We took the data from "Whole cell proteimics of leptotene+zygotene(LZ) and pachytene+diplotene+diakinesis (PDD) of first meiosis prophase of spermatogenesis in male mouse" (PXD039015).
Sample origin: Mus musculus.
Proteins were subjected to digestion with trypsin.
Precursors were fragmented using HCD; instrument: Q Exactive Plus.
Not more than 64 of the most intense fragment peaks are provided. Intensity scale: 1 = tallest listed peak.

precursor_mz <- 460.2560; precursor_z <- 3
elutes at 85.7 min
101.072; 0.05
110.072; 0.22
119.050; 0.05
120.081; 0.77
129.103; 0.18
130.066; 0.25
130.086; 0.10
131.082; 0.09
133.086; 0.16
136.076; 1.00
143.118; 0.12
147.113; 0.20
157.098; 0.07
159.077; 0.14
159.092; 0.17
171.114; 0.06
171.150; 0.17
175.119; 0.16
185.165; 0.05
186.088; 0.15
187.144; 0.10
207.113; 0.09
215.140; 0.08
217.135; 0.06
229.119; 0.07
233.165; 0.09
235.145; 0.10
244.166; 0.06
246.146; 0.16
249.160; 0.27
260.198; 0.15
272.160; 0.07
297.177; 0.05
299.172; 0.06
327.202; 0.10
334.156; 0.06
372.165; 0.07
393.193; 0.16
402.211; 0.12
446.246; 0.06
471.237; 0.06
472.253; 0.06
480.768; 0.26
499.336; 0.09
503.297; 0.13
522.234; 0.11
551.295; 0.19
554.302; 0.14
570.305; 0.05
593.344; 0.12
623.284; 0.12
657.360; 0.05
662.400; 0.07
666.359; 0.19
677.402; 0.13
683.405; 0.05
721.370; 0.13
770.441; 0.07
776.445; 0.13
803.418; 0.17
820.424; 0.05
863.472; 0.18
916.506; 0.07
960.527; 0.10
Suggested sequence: TGIFPSNYVRPK
Estimated probability: 99%
Also possible: none found
Mods: none | Monoisotopic mass: 1377.7405 Da | Precursor mass error: +4.1 ppm | Explained intensity: 41% | Backbone bonds with an ion: 9 of 11 | Measured neutral mass: 1377.746 Da
Matched peaks:
- 120.081: imm F
- 129.103: y1-H2O
- 130.086: y1-NH3
- 131.082: a2
- 136.076: imm Y
- 147.113: y1
- 159.077: b2
- 244.166: y2
- 272.160: b3
- 472.253: y8-NH3++
- 480.768: y8++
- 499.336: y4
- 554.302: y9++
- 662.400: y5
- 776.445: y6
- 863.472: y7
- 960.527: y8